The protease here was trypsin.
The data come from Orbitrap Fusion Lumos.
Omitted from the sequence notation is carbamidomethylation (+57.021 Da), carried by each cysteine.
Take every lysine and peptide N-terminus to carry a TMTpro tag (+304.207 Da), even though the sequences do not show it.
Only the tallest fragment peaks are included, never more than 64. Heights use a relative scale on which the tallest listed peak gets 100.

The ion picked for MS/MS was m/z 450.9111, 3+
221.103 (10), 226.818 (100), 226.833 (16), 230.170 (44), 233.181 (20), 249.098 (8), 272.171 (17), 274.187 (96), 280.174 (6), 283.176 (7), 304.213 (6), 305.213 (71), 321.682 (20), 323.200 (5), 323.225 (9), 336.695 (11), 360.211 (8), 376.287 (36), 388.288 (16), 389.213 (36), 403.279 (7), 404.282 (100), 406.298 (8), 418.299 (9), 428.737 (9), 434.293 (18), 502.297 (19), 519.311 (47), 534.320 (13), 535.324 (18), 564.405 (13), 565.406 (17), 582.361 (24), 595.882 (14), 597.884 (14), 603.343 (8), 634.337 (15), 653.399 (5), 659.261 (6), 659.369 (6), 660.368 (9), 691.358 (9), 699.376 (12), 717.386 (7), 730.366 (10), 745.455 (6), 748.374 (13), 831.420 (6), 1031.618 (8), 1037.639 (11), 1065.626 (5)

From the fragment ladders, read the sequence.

Charge 3+ and m/z 450.9111 put the neutral mass of the precursor at 1349.711 Da.

y ladder (C-terminus first), start = water + proton (19.018):
y2 274.187: +255.169 = a gap (could be R + V, in either order)
y3 389.213: +115.026 = D
y4 502.297: +113.084 = L/I
y5 603.343: +101.046 = T
y6 660.368: +57.025 = G
y7 717.386: +57.018 = G
From the last y ion to the intact peptide (MH+): 633.33 = a gap, left open

In the b series, reading runs from the N-terminus and begins at a proton (1.007):
b1 404.282: +403.275 = V with the terminal +304.21
b2 519.311: +115.029 = D
b3 634.337: +115.026 = D
b4 691.358: +57.021 = G
b5 748.374: +57.016 = G

Partial sequence: VDDGGTLD[gap 255.169]. Leu and Ile weigh the same, so both are written L.

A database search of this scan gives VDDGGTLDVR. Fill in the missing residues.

255.169 = VR (calculated 255.170)
Total: 1349.711 Da calculated, 1349.711 Da from the precursor.

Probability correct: 0.99
Peak annotations: 404.282 b1 | 274.187 y2 | 305.213 cleaved tag | 519.311 b2 | 389.213 y3 | 376.287 a1 | 321.682 y6-H2O++ | 502.297 y4 | 634.337 b3 | 748.374 b5 | 699.376 y7-H2O | 730.366 b5-H2O | 660.368 y6 | 691.358 b4 | 603.343 y5 | 717.386 y7 | 831.420 b6-H2O